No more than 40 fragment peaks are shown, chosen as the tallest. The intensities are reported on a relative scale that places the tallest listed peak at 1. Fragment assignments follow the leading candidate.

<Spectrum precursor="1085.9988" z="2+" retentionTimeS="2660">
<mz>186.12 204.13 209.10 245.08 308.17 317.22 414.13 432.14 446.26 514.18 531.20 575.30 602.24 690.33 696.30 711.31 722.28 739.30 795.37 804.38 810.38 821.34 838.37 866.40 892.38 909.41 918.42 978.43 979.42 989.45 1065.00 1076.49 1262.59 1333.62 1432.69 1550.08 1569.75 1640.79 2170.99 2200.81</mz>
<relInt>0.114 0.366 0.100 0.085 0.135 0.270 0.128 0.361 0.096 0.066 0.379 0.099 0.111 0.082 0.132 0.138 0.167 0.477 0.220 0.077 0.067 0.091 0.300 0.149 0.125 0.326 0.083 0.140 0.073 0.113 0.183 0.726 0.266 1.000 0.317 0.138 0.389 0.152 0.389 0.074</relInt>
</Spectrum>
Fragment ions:
| m/z | ion |
|---|---|
| 186.12 | y2-H2O |
| 204.13 | y2 |
| 209.10 | int(AH) |
| 245.08 | int(DE) |
| 308.17 | int(VAH) |
| 317.22 | y3 |
| 414.13 | b4-H2O |
| 432.14 | b4 |
| 446.26 | y4 |
| 531.20 | b5 |
| 575.30 | y5 |
| 602.24 | b6 |
| 690.33 | y6 |
| 711.31 | a7 |
| 739.30 | b7 |
| 804.38 | y7 |
| 810.38 | a8 |
| 838.37 | b8 |
| 909.41 | b9 |
| 918.42 | y8 |
| 978.43 | b10-H2O |
| 989.45 | y9 |
| 1076.49 | y10 |
| 1262.59 | y12 |
| 1333.62 | y13 |
| 1432.69 | y14 |
| 1569.75 | y15 |
| 1640.79 | y16 |
| 2170.99 | precursor |
Candidate sequences:
- [Carbamyl]-GSDEVAHVASVSANNDEEIGK (confidence 0.75)
Neutral mass: 2169.983 Da

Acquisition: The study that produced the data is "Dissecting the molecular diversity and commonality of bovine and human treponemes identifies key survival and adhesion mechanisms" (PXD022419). The sample: organism: Treponema phagedenis; material: cell pellet. Digestion protease: trypsin. The measurements were made on Q Exactive.